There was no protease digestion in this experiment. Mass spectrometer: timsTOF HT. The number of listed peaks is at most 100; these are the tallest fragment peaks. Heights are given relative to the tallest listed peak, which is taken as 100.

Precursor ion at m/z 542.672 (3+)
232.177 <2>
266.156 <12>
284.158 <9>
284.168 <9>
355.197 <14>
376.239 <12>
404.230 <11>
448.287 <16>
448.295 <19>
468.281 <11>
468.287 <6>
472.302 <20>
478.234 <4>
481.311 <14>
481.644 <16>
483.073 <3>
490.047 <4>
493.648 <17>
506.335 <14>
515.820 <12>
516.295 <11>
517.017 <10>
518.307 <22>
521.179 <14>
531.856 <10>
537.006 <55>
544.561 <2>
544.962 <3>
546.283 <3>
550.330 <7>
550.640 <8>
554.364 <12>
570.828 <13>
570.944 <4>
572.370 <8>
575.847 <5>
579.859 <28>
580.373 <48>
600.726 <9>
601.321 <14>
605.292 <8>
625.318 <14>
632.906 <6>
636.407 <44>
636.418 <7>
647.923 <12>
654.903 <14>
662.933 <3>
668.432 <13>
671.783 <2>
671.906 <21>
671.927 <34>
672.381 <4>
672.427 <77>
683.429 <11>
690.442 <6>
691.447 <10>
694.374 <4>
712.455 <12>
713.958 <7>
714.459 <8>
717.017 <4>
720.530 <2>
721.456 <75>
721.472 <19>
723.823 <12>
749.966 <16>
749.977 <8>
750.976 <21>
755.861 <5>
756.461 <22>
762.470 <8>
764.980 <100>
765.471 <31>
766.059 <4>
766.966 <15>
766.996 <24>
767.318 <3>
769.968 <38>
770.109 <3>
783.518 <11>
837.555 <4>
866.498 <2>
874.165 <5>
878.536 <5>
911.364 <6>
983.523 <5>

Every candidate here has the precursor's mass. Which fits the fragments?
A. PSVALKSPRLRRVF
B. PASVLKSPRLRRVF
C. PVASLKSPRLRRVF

A
Series b and y, matched ions: 11 for A, 8 for B and 8 for C.

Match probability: 99%
Marked peaks: 284.158 b3, 355.197 b4, 404.230 y3-NH3, 448.287 y11+++, 468.281 b5, 472.302 y7++, 481.311 y12+++, 481.644 y12+++ 13C, 515.820 y8++, 579.859 y9++, 636.407 y10++, 662.933 y11-H2O++, 671.927 y11++, 672.427 b12-H2O++, 690.442 y5, 712.455 y12-H2O++, 721.456 y12++, 756.461 y13-NH3++, 764.980 y13++